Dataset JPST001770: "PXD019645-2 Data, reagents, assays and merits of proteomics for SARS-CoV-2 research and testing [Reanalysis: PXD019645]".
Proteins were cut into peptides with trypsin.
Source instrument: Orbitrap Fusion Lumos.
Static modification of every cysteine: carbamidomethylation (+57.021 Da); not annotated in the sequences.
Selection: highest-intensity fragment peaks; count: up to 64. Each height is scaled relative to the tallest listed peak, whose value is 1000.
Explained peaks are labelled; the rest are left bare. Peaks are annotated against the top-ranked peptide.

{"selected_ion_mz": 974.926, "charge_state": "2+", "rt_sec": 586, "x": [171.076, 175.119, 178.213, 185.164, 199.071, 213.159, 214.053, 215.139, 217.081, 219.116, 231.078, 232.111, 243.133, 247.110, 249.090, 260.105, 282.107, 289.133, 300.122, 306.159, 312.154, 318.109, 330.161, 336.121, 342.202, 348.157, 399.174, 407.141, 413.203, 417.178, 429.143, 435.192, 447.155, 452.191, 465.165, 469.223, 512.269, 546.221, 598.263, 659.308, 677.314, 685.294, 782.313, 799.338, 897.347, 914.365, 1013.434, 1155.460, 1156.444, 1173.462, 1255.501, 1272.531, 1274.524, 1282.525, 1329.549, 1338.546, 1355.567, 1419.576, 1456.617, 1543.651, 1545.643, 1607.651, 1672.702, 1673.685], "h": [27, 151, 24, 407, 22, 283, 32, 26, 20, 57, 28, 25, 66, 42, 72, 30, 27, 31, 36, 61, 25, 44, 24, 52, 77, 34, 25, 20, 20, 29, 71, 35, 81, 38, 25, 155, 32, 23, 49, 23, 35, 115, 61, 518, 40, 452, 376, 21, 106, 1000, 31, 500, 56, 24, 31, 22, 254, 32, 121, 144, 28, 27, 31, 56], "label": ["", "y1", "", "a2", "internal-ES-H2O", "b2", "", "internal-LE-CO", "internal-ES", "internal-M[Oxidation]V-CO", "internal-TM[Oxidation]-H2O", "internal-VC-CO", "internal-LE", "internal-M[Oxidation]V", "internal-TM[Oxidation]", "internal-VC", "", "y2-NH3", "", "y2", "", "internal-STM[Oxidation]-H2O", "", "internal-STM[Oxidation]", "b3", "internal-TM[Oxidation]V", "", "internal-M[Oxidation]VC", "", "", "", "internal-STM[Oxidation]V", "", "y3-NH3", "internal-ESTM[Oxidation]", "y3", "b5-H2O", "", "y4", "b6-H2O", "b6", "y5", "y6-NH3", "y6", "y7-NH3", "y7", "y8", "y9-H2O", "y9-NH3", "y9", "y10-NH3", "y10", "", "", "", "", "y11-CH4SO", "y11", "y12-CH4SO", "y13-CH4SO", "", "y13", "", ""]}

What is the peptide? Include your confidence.
VLESTM[Oxidation]VCVDNSEYMR
Conf.: secure, 99%

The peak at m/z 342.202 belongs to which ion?
The peak at m/z 342.202 is the ion b3, which here means the first 3 residues (VLE), charge 1+.

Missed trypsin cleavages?
No missed sites.

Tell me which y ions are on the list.
y1, y2, y3, y4, y5, y6, y7, y8, y9, y10, y11 and y13.

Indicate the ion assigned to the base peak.
m/z 1173.462 is assigned as y9, that is, the last 9 residues (CVDNSEYMR), charge 1+.